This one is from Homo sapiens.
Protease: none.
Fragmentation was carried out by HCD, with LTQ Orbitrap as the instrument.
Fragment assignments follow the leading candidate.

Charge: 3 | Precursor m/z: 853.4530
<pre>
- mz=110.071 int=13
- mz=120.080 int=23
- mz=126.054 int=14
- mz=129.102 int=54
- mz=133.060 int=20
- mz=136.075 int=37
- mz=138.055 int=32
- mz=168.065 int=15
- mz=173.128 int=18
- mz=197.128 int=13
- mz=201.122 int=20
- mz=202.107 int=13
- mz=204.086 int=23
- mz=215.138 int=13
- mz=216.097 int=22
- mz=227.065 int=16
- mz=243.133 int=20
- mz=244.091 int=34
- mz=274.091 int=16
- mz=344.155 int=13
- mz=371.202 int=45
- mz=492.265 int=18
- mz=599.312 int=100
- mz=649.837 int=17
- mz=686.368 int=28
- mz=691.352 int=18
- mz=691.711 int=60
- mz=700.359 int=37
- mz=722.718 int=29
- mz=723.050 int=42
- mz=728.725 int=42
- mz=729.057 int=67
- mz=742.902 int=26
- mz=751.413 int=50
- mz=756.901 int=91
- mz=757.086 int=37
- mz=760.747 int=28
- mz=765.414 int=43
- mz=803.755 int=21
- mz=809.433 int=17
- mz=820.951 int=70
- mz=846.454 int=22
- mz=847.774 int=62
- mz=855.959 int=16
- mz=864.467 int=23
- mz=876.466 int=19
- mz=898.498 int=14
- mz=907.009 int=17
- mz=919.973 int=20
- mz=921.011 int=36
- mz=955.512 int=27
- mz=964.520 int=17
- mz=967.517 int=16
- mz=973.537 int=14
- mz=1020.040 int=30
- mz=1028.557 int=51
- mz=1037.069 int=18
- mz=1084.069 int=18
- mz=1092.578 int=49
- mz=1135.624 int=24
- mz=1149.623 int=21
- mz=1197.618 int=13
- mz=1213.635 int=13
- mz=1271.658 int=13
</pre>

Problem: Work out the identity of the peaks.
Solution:
133.060: y1
173.128: SL-CO internal
197.128: TL-H2O internal
201.122: SL internal
215.138: TL internal
216.097: SQ internal
243.133: LE internal
244.091: y2-H2O
344.155: SQQ internal
371.202: b6++
492.265: b8++
599.312: b10++
649.837: b11++
691.352: b12-H2O++
700.359: b12++
756.901: b13++
820.951: b14++
847.774: parent-NH3+++
855.959: b15-NH3++
864.467: b15++
921.011: b16++
955.512: b17-H2O++
964.520: b17++
1020.040: b18-NH3++
1028.557: b18++
1084.069: b19-NH3++
1092.578: b19++
1197.618: b10
1213.635: b21++

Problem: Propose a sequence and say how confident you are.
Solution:
* VVRDRDLEVDTTLKSLSQQIEN (high, 99%)

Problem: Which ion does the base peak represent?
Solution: The peak at m/z 599.312 belongs to b10++, i.e. the first 10 residues (VVRDRDLEVD), charge 2+.